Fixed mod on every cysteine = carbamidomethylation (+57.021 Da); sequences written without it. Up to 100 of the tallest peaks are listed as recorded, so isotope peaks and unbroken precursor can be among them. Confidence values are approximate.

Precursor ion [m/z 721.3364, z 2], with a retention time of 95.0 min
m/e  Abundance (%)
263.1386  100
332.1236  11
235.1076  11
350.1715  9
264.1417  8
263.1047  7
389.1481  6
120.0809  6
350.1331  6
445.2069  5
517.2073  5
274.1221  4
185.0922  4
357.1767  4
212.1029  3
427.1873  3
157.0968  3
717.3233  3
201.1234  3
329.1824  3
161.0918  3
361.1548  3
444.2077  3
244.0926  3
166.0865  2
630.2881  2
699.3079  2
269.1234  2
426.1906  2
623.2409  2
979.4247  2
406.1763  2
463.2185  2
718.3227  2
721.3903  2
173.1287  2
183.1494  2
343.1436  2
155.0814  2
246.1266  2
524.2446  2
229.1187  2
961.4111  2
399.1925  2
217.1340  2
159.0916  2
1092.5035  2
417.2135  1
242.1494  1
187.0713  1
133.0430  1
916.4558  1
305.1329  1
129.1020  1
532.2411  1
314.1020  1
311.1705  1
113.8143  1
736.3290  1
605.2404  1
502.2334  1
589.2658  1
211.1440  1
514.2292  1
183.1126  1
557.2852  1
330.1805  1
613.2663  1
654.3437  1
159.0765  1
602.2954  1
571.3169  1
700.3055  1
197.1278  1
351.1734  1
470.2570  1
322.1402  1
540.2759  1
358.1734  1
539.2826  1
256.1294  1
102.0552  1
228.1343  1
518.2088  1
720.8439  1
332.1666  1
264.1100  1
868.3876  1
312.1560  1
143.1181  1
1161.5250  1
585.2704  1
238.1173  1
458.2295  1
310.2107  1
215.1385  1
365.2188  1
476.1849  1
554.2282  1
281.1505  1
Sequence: DFSICLDQLSPF
Confidence in the match: confident
Chemical formula: C65H96N14O21S; Precursor mass error: -0.9 ppm; Protein: Apolipophorin (PSYICH_LOCUS3168, A0A9P0CET2); Organism: Psylliodes chrysocephalus; Precursor neutral mass: 1440.658 Da; Cleavage: one end was not made by the enzyme; Order taken from the database: D1-F2, D7-Q8
Peak identities:
- 166.0865: y1
- 263.1386: y2
- 350.1715: y3
- 263.1047: b2
- 350.1331: b3
- 463.2185: b4
- 623.2409: b5
- 736.3290: b6
- 979.4247: b8
- 1092.5035: b9
- 332.1666: y3-H2O
- 332.1236: b3-H2O
- 445.2069: b4-H2O
- 605.2404: b5-H2O
- 961.4111: b8-H2O
- 1161.5250: b10-H2O
- 235.1076: a2
- 322.1402: a3
- 157.0968: SP-CO internal
- 173.1287: SI-CO internal
- 183.1126: SI-H2O internal
- 185.0922: SP internal
- 201.1234: SI internal
- 229.1187: LD internal
- 242.1494: QL internal
- 244.0926: DQ internal
- 246.1266: IC-CO internal
- 274.1221: IC internal
- 311.1705: QLS-H2O internal
- 329.1824: QLS internal
- 343.1436: SIC-H2O internal
- 357.1767: LDQ internal
- 361.1548: SIC internal
- 389.1481: CLD internal
- 444.2077: DQLS internal
- 502.2334: ICLD internal
- 517.2073: CLDQ internal
- 120.0809: F immonium
- 133.0430: C(cam) immonium
- 264.1100: b2 iso1
- 264.1417: y2 iso1
- 351.1734: y3 iso1
- 518.2088: CLDQ internal iso1

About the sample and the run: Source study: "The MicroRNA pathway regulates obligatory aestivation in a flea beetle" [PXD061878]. The sample is from Psylliodes chrysocephalus. Sample details: material: whole body, adult females (pool of 4). Proteolysis was carried out with trypsin. The spectra come from Q Exactive, and fragmentation was by HCD.